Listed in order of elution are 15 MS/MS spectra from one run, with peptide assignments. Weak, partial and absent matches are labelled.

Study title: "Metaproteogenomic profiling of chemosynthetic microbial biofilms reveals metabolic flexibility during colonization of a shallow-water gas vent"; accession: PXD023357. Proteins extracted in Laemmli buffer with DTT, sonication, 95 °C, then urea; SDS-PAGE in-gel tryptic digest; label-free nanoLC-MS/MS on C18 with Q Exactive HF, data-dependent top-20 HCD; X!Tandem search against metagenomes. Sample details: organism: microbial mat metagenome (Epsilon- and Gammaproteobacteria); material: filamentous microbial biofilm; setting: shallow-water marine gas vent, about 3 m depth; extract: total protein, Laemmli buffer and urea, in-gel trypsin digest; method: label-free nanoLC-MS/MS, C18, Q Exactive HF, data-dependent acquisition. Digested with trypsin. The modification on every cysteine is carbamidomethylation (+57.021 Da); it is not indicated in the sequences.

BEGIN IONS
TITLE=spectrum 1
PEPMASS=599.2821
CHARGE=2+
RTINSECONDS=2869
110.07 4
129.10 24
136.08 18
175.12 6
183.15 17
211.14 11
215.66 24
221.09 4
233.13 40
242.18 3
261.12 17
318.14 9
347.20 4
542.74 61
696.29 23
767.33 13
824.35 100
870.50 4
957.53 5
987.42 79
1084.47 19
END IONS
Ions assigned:
- 136.08: Y immonium
- 175.12: y1
- 183.15: a2
- 211.14: b2
- 221.09: internal-YG
- 233.13: internal-PY-CO
- 261.12: internal-PY
- 318.14: internal-PYG
- 347.20: y3
- 542.74: y10 2+
- 696.29: y6
- 767.33: y7
- 824.35: y8
- 987.42: y9
- 1084.47: y10
Proposed peptides:
- IPYGAGEM[+31.9898]ATR (prob. 0.85)
Theoretical neutral mass: 1196.5496 Da
Measured neutral mass: 1196.550 Da

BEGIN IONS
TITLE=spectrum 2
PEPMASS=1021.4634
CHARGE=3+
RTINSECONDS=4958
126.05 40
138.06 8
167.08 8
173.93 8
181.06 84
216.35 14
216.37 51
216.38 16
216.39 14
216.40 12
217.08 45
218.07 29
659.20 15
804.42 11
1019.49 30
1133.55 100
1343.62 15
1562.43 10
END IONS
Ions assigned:
- 217.08: b2
- 1019.49: y8
- 1133.55: y9
Proposed peptides:
- SESDTELDTFITDNSAMANTDRQM[+15.9949]QPK as its M+1 isotope (prob. 0.50)
Measured neutral mass: 3061.368 Da (M+1 peak)

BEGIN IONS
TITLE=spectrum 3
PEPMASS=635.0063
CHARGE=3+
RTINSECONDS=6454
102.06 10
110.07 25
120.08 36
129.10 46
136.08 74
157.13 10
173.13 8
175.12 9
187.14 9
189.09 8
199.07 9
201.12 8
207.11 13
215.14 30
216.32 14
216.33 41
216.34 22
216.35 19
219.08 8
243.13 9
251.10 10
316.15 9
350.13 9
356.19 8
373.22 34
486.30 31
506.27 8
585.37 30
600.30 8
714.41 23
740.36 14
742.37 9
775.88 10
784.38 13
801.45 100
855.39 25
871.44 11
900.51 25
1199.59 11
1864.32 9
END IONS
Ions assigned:
- 102.06: E immonium
- 175.12: y1
- 215.14: a2
- 243.13: b2
- 316.15: internal-VSE
- 356.19: y3-NH3
- 373.22: y3
- 486.30: y4
- 585.37: y5
- 714.41: y6
- 801.45: y7
- 871.44: b8
- 900.51: y8
Proposed peptides:
- IEKDVGTQMVSEVIPTR as its M+1 isotope (prob. 0.99)
Theoretical neutral mass: 1900.9928 Da
Measured neutral mass: 1901.997 Da (M+1 peak)

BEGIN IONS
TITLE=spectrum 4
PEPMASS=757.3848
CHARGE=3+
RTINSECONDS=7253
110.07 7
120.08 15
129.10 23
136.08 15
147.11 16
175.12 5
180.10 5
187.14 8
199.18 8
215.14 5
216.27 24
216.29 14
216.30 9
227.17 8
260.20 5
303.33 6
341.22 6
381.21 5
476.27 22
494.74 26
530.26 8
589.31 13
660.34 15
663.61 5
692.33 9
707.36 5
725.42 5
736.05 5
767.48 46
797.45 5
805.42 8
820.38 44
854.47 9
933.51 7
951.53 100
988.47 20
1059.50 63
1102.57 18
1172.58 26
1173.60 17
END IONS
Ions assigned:
- 110.07: H immonium
- 129.10: y1-H2O
- 147.11: y1
- 260.20: y2
- 381.21: b4
- 476.27: y9 2+
- 494.74: b10 2+
- 530.26: b11 2+
- 589.31: b6
- 660.34: b7
- 736.05: parent-CH4SO 3+
- 797.45: y7
- 820.38: b8
- 854.47: y8
- 933.51: y9-H2O
- 951.53: y9
- 988.47: b10
- 1059.50: b11
- 1172.58: b12
Proposed peptides:
- IN[-17.0265]AVAHACPAALM[+15.9949]PGSEHLALK (prob. 0.70)
Measured neutral mass: 2269.133 Da

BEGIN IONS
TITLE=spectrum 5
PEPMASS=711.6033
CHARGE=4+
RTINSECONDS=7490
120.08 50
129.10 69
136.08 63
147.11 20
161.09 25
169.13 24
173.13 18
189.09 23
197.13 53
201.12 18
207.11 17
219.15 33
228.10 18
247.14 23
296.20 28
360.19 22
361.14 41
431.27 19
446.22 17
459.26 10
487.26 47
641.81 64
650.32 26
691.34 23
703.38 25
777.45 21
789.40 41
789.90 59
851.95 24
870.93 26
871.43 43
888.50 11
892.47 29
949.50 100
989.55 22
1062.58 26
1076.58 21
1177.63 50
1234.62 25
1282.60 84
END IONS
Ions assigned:
- 129.10: a2
- 136.08: Y immonium
- 296.20: internal-PVV
- 360.19: internal-VYP
- 459.26: internal-VYPV
- 487.26: y5
- 641.81: y11 2+
- 650.32: y6
- 691.34: y12 2+
- 789.40: y14 2+
- 789.90: y14 2+ iso1
- 870.93: y15 2+
- 871.43: y15 2+ iso1
- 1282.60: y11
Proposed peptides:
- GVLN[+0.9840]GTAAAM[+15.9949]TVYPVVPDYEKYPGTGR (prob. 0.60)
Measured neutral mass: 2842.384 Da

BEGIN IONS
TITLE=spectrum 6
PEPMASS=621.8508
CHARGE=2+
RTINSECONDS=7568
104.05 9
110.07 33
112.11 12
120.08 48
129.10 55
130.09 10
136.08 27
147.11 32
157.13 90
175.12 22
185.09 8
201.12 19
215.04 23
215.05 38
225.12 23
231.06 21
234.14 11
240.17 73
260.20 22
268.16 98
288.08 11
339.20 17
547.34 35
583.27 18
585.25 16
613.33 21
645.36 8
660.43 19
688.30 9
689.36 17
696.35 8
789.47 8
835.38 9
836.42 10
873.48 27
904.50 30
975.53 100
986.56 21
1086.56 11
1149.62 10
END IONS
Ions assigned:
- 112.11: a1
- 129.10: y1-H2O
- 130.09: y1-NH3
- 147.11: y1
- 201.12: internal-IS
- 240.17: a2
- 260.20: y2
- 268.16: b2
- 339.20: b3
- 547.34: y5
- 583.27: b5
- 613.33: parent-NH3 2+
- 660.43: y6
- 696.35: b6
- 789.47: y7
- 904.50: y8
- 975.53: y9
- 1086.56: y10-NH3
Proposed peptides:
- [+26.0157]-LQADEISSIIK (prob. 0.75)
- [+26.0157]-IQADEISSIIK (prob. 0.10)
Measured neutral mass: 1241.687 Da

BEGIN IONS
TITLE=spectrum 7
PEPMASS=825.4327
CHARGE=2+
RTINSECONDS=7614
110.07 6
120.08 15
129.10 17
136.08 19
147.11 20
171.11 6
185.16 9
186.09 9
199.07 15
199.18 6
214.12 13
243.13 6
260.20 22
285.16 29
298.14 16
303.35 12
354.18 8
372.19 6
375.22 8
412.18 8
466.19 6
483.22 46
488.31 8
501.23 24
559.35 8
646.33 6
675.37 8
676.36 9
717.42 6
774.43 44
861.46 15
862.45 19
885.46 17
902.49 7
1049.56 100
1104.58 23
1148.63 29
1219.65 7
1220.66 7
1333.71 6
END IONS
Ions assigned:
- 120.08: F immonium
- 129.10: y1-H2O
- 147.11: y1
- 171.11: internal-AV
- 186.09: internal-NA
- 199.07: b2-H2O
- 214.12: internal-VN
- 260.20: y2
- 285.16: internal-VNA
- 298.14: b3-H2O
- 372.19: internal-SVNA
- 412.18: b4-H2O
- 483.22: b5-H2O
- 488.31: y4
- 501.23: b5
- 559.35: y5
- 717.42: y7
- 774.43: y8
- 885.46: y9-NH3
- 902.49: y9
- 1049.56: y10
- 1148.63: y11
- 1219.65: y12
- 1220.66: y12 iso1
- 1333.71: y13
Proposed peptides:
- ESVNAVFQGSAADLIK as its M+1 isotope (prob. 0.98)
Theoretical neutral mass: 1647.8468 Da
Measured neutral mass: 1648.851 Da (M+1 peak)

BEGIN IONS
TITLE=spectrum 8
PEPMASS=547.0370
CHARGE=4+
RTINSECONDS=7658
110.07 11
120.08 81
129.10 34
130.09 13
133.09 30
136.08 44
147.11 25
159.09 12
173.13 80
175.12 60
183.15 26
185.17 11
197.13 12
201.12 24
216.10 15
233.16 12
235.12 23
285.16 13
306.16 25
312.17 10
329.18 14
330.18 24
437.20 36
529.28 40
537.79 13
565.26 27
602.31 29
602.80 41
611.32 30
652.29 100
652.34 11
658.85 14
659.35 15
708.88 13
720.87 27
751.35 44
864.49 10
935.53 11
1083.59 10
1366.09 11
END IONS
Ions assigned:
- 110.07: H immonium
- 173.13: internal-IS-CO
- 175.12: y1
- 201.12: internal-IS
- 216.10: internal-SQ
- 285.16: b3
- 306.16: y2
- 437.20: y3
- 529.28: y13 3+
- 537.79: b10-H2O 2+
- 565.26: y4
- 602.31: b11-H2O 2+
- 602.80: b11-NH3 2+
- 611.32: b11 2+
- 652.29: y5
- 658.85: b12-H2O 2+
- 659.35: b12-H2O 2+ iso1
- 708.88: b13-NH3 2+
- 751.35: y6
Proposed peptides:
- QGVNISDKHIEIVVSQMMR as its M+1 isotope (prob. 0.99)
Theoretical neutral mass: 2183.1191 Da
Measured neutral mass: 2184.119 Da (M+1 peak)

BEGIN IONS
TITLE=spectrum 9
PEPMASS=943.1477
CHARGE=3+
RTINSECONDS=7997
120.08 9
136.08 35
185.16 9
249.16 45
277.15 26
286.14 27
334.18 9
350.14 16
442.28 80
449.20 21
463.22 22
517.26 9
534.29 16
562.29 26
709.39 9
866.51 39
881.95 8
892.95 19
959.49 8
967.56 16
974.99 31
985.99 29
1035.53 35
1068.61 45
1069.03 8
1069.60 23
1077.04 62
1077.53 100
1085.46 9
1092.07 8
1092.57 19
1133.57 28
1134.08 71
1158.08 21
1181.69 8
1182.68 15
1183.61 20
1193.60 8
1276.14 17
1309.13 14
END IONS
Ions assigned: no ion series assigned
Proposed peptides: unknown
Measured neutral mass: 2826.421 Da

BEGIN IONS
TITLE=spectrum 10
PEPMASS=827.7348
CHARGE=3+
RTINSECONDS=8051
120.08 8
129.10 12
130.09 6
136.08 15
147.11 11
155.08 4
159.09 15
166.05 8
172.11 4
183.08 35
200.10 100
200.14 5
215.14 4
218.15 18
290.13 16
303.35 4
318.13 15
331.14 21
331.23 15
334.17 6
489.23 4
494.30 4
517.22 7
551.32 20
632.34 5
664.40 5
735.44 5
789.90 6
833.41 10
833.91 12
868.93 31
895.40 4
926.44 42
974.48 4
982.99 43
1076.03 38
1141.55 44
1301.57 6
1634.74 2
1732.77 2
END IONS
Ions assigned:
- 129.10: y1-H2O
- 130.09: y1-NH3
- 136.08: Y immonium
- 147.11: y1
- 159.09: W immonium
- 172.11: a2
- 183.08: b2-NH3
- 200.10: b2
- 200.14: y2-H2O
- 218.15: y2
- 290.13: internal-MW-CO
- 318.13: internal-MW
- 331.14: b3
- 331.23: y3
- 334.17: internal-IGY
- 489.23: a4
- 494.30: y4
- 517.22: b4
- 551.32: y5
- 632.34: y11 2+
- 664.40: y6
- 735.44: y7
- 789.90: y13 2+
- 833.41: y14 2+
- 833.91: y14 2+ iso1
- 868.93: y15 2+
- 926.44: y16 2+
- 974.48: y17-NH3 2+
- 982.99: y17 2+
- 1076.03: y18 2+
- 1141.55: y19 2+
Proposed peptides:
- AQMWLDASWENREEAIGYLAK (prob. 0.99)
Theoretical neutral mass: 2480.1794 Da
Measured neutral mass: 2480.183 Da
Termini: one end was not made by the enzyme

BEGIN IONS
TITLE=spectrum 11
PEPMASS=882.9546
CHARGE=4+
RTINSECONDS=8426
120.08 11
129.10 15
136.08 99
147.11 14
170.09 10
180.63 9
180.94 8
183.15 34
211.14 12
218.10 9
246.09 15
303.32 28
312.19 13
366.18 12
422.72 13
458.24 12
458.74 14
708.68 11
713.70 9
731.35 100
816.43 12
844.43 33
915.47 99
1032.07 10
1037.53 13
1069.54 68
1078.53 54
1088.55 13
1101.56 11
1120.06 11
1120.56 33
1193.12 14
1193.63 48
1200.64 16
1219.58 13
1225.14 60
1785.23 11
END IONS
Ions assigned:
- 129.10: y1-H2O
- 136.08: Y immonium
- 147.11: y1
- 183.15: internal-PI-CO
- 211.14: internal-PI
- 312.19: internal-PIT
- 366.18: b7 2+
- 422.72: b8 2+
- 458.24: b9 2+
- 458.74: b9 2+ iso1
- 731.35: b7
- 816.43: y7
- 844.43: b8
- 915.47: b9
- 1037.53: y19-CH4SO 2+
- 1069.54: y19 2+
- 1078.53: b10
- 1101.56: y10
- 1120.06: y20 2+
- 1120.56: y20 2+ iso1
- 1200.64: y11
- 1225.14: y22 2+
Proposed peptides:
- RASVDMAIAYPITPQSEVM[+15.9949]HLVGDIYAQGHIK as its M+2 isotope (prob. 0.80)
Measured neutral mass: 3527.789 Da (M+2 peak)

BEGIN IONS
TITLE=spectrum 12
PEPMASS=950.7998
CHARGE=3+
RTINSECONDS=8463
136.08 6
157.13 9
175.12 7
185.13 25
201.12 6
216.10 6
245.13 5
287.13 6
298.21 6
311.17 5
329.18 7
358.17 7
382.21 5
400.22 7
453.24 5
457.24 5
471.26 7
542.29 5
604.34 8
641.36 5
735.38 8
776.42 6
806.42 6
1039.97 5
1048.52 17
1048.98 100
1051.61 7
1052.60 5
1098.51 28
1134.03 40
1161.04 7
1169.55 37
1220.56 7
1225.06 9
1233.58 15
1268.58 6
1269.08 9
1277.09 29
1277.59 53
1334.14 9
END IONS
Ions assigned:
- 136.08: Y immonium
- 157.13: a2
- 175.12: y1
- 185.13: b2
- 201.12: internal-IS
- 216.10: internal-SQ
- 245.13: internal-PF
- 287.13: internal-SQA
- 298.21: b3
- 311.17: internal-ISQ-H2O
- 329.18: internal-ISQ
- 358.17: internal-SQAA
- 400.22: internal-AISQ
- 604.34: y6
- 735.38: y7
- 806.42: y8
- 1039.97: y19-H2O 2+
- 1048.52: y10
- 1048.98: y19 2+
- 1098.51: y20 2+
- 1134.03: y21 2+
- 1161.04: y22-NH3 2+
- 1169.55: y22 2+
- 1225.06: y23-NH3 2+
- 1233.58: y23 2+
- 1268.58: y24-NH3 2+
- 1269.08: y24-NH3 2+ iso1
- 1277.09: y24 2+
- 1277.59: y24 2+ iso1
Proposed peptides:
- LAISQAAVPFIYGNYGDQNAMASGITR with a sodium ion in place of a proton (+21.982 Da) (unlocalised) (prob. 0.35)
- LAISQAAVPFIYGNYGDQNAMASGLTR with a sodium ion in place of a proton (+21.982 Da) (unlocalised) (prob. 0.05)
Measured neutral mass: 2849.378 Da

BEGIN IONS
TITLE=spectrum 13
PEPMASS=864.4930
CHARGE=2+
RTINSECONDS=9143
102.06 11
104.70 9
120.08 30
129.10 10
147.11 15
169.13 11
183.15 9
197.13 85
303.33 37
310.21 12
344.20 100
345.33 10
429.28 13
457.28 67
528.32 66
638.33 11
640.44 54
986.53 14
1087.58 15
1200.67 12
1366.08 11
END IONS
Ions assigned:
- 120.08: F immonium
- 129.10: y1-H2O
- 147.11: y1
- 169.13: a2
- 197.13: b2
- 310.21: internal-PLV
- 344.20: b3
- 429.28: a4
- 457.28: b4
- 528.32: b5
- 640.44: y6
- 986.53: y9
- 1087.58: y10
- 1200.67: y11
Proposed peptides:
- [+26.0157]-IGFIALTDCAPLVIAK (prob. 0.90)
Theoretical neutral mass: 1726.9692 Da
Measured neutral mass: 1726.971 Da

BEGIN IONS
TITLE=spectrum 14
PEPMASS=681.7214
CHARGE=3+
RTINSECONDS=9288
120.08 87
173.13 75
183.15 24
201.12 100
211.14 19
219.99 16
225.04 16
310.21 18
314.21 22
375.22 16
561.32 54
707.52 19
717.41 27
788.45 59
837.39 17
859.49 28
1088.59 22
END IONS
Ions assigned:
- 120.08: F immonium
- 173.13: a2
- 183.15: internal-LP-CO
- 201.12: b2
- 211.14: internal-LP
- 310.21: internal-PIV
- 314.21: b3
- 375.22: y3
- 561.32: y5
- 717.41: y7
- 788.45: y8
- 859.49: y9
- 1088.59: y11
Proposed peptides:
- SLLPIVNAFTQAAGVSVVEK (prob. 0.90)
Theoretical neutral mass: 2042.1412 Da
Measured neutral mass: 2042.142 Da
Termini: one end was not made by the enzyme

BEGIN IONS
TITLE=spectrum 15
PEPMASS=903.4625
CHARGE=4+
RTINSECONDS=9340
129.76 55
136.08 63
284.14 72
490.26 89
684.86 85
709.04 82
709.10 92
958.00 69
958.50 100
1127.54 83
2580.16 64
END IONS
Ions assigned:
- 136.08: Y immonium
- 284.14: internal-PW
- 490.26: y5
- 684.86: b12 2+
- 958.00: b18 2+
- 958.50: b18 2+ iso1
- 1127.54: y10
Proposed peptides:
- KQLDERGDEIALIGFTGAPWTLATYMIEGQGTK as its M+1 isotope (prob. 0.60)
Measured neutral mass: 3609.821 Da (M+1 peak)